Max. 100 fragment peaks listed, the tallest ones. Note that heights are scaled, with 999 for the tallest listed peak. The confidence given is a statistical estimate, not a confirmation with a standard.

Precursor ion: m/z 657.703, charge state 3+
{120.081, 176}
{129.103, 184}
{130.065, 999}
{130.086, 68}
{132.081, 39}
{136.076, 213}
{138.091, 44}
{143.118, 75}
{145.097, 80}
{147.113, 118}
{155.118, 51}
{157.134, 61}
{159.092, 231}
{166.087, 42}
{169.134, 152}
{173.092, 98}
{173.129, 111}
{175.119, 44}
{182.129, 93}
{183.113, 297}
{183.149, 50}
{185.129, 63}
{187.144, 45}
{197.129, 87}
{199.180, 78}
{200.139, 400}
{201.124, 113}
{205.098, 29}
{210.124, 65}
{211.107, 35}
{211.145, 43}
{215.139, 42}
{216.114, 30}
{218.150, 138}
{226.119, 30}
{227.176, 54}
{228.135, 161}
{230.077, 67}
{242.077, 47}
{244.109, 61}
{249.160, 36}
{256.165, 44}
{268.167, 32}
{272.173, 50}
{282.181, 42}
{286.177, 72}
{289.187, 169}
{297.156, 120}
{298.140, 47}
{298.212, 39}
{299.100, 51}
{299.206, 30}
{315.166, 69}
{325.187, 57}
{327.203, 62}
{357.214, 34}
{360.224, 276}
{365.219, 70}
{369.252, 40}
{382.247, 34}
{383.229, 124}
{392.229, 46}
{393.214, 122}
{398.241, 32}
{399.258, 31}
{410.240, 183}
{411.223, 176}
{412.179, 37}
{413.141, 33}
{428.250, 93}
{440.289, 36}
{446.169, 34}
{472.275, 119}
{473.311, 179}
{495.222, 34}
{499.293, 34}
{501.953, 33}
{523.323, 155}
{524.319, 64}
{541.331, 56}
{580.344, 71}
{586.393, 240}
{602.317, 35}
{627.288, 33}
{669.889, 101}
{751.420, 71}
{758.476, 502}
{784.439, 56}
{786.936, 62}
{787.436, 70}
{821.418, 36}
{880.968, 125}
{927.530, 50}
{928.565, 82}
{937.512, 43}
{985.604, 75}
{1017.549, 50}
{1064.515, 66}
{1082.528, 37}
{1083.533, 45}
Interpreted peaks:
147.11 → y1
218.15 → y2
289.19 → y3
145.10 → y3++
360.22 → y4
473.31 → y5
586.39 → y6
758.48 → y8
985.60 → y11
228.14 → b2
315.17 → b3
428.25 → b4
541.33 → b5
784.44 → b7
129.10 → y1-H2O
130.09 → y1-NH3
201.12 → y2-NH3
210.12 → b2-H2O
211.11 → b2-NH3
297.16 → b3-H2O
298.14 → b3-NH3
410.24 → b4-H2O
411.22 → b4-NH3
523.32 → b5-H2O
580.34 → b6-H2O
1082.53 → b11-H2O
200.14 → a2
157.13 → internal-AL-CO
173.09 → internal-TA
185.13 → internal-AL
187.14 → internal-IT-CO
197.13 → internal-IT-H2O
199.18 → internal-LL-CO
215.14 → internal-IT
216.11 → internal-GW-CO
227.18 → internal-LL
230.08 → internal-DGG
244.11 → internal-GW
256.17 → internal-IAA
268.17 → internal-ITA-H2O
286.18 → internal-ITA
298.21 → internal-ALI
327.20 → internal-IAAA
369.25 → internal-ALIA
399.26 → internal-ITAL
446.17 → internal-GWSD
159.09 → immonium W
1083.53 → b11-H2O isotope
Ranking:
#1 QVSLLGWSDGGITALIAAAK [firm]
PTMs: none
Chemical formula: C89H147N23O27
Bond coverage: 13 of 19
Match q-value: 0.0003
Protein's organism: Mus musculus
Precursor neutral mass: 1970.087 Da
Order taken from the database: Q1-V2, G6-W7, S8-D9, G10-I12, T13-A14

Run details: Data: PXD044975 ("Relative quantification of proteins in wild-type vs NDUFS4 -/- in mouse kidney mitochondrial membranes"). Organism of origin: Mus musculus. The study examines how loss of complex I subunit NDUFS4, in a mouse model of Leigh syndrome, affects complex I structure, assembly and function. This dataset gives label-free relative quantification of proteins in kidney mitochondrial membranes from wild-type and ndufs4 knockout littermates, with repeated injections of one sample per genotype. Experimental condition: material: kidney mitochondrial membranes; genotype: wild type; health: healthy; time: age 4-5 weeks. Digestion enzyme: trypsin. Instrument = Q Exactive HF; fragmentation = HCD.